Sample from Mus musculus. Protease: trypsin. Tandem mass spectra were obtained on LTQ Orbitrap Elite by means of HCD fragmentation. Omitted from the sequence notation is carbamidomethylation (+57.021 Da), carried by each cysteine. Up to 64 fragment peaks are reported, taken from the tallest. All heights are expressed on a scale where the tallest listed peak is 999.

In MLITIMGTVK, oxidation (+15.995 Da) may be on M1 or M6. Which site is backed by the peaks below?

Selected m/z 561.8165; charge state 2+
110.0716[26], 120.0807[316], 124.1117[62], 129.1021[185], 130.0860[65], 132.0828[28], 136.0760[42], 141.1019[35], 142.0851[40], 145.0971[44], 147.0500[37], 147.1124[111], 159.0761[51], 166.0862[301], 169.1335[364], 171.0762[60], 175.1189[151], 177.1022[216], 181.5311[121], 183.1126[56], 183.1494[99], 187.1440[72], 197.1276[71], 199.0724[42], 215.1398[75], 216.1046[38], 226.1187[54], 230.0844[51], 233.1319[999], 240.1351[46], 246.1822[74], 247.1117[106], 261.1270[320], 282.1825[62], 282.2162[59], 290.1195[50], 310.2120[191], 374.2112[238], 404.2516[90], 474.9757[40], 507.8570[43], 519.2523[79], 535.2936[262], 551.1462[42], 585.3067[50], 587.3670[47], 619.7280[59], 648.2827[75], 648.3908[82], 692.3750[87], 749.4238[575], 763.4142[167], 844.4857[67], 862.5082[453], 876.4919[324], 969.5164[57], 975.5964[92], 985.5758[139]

The site that agrees with b2 at 261.1270, y7 at 749.4238 and y8 at 862.5082 is M1 and not M6. Modification site M1, peptide M[+15.9949]LITIMGTVK.

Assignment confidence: 0.99
Matched peaks: 233.1319 = a2, 749.4238 = y7, 862.5082 = y8, 261.1270 = b2, 535.2936 = y5, 374.2112 = b3, 310.2120 = b3-CH4SO, 129.1021 = y1-H2O, 147.1124 = y1, 975.5964 = y9, 404.2516 = y4, 215.1398 = IT internal, 246.1822 = y2, 187.1440 = IT-CO internal, 197.1276 = b2-CH4SO, 130.0860 = y1-NH3, 159.0761 = GT internal, 290.1195 = MGT internal